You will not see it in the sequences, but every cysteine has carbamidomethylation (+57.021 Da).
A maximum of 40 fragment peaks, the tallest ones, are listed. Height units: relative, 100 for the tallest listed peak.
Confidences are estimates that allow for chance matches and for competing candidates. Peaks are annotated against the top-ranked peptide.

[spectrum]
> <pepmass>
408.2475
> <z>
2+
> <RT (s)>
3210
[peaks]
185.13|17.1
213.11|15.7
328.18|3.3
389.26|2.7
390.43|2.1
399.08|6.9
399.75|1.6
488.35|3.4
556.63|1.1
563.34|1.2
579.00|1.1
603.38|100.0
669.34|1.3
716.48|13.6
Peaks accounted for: a2 at 185.13, b2 at 213.11, b3 at 328.18, y3 at 389.26, y4 at 488.35, y5 at 603.38, b6 at 669.34, y6 at 716.48
Possible sequences:
* VLDVIEK (prob. 99%)
Formula: C37H66N8O12 | Calculated monoisotopic mass: 814.4800 Da | Mass error: +0.5 ppm | Backbone bonds with an ion: 5 of 6 | Protein's organism: Staphylococcus aureus | Neutral mass: 814.480 Da | Stretches of unproven order: I5-E6

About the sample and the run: Taxon: Staphylococcus aureus subsp. aureus str. Newman. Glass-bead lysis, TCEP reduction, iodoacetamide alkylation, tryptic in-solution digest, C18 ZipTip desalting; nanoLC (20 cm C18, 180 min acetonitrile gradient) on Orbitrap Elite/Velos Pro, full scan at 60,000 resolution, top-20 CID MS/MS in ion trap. Enzyme: trypsin. Precursor fragmentation: CID. Expect fragment mass errors of up to 0.5 m/z.